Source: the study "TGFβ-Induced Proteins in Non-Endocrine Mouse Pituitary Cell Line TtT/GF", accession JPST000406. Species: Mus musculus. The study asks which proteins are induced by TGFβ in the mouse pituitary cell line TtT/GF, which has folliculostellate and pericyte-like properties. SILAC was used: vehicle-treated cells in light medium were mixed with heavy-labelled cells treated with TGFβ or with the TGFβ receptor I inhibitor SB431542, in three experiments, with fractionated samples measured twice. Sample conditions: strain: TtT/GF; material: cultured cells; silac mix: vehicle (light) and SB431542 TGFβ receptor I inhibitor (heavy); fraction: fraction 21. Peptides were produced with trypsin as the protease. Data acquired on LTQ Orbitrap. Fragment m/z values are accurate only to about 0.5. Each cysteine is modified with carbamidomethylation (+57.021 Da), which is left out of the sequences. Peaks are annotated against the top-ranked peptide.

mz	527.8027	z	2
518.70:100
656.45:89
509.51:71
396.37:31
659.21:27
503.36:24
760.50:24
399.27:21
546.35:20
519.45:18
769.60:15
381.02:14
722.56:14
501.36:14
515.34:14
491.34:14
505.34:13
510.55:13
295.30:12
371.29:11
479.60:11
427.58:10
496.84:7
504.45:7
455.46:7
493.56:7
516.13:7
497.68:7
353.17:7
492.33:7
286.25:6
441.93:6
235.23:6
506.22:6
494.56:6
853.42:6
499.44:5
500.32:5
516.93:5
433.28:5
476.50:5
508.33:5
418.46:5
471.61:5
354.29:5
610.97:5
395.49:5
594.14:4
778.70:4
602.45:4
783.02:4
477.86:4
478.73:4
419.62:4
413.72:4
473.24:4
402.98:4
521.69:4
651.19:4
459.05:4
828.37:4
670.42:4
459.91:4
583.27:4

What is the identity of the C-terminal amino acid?
R, arginine.

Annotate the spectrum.
295.30: y2, 396.37: y3, 509.51: y4, 656.45: y5, 769.60: y6, 286.25: b3, 399.27: b4, 546.35: b5, 760.50: b7, 491.34: y4-H2O, 371.29: a4, 518.70: prec-H2O^2, 510.55: y4+i

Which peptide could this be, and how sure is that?
GDLLFLTNR(+6), probability 99%

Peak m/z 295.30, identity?
m/z 295.30 is assigned as y2, that is, the last 2 residues (NR), charge 1+.

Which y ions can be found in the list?
y2, y3, y4, y5 and y6.

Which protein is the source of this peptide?
Signal peptidase complex catalytic subunit SEC11A (Sec11a, Q9R0P6), residues 64 to 72.